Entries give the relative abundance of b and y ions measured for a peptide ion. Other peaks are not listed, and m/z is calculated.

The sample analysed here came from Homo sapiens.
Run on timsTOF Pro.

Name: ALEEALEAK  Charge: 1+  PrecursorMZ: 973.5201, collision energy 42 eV
314.171 704 b3
347.193 68 y3
443.214 999 b4
514.251 598 b5
531.314 371 y5
627.335 340 b6
660.356 568 y6
756.377 681 b7
827.415 462 b8
902.483 235 y8

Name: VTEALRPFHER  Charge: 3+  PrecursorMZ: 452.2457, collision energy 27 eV
441.220 196 y3
513.286 371 y8++
514.287 382 b5
577.807 999 y9++
628.331 642 y10++
685.342 307 y5

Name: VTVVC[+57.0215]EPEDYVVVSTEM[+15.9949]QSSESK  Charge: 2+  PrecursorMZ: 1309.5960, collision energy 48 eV
688.333 333 b6
812.345 693 y7
1042.436 747 y9
1129.468 675 y10
1228.536 450 y11
1327.605 999 y12
1390.656 324 b12
1489.724 180 b13

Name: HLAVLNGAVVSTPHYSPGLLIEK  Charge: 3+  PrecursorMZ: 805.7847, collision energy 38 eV
251.150 421 b2
322.187 179 b3
388.724 179 b8++
389.239 404 y3
421.256 450 b4
487.793 820 b10++
534.340 595 b5
615.408 260 y5
627.348 704 y11++
648.383 497 b6
698.888 560 b14++
705.404 531 b7
769.482 358 y7
776.441 370 b8
780.420 531 b15++
823.936 456 b16++
856.514 491 y8
875.510 519 b9
900.973 306 b18++
957.515 549 b19++
974.578 502 b10
998.049 814 y19++
1014.057 508 b20++
1019.577 699 y9
1083.102 439 y21++
1139.644 999 y22++
1156.636 502 y10
1253.689 745 y11
1354.737 578 y12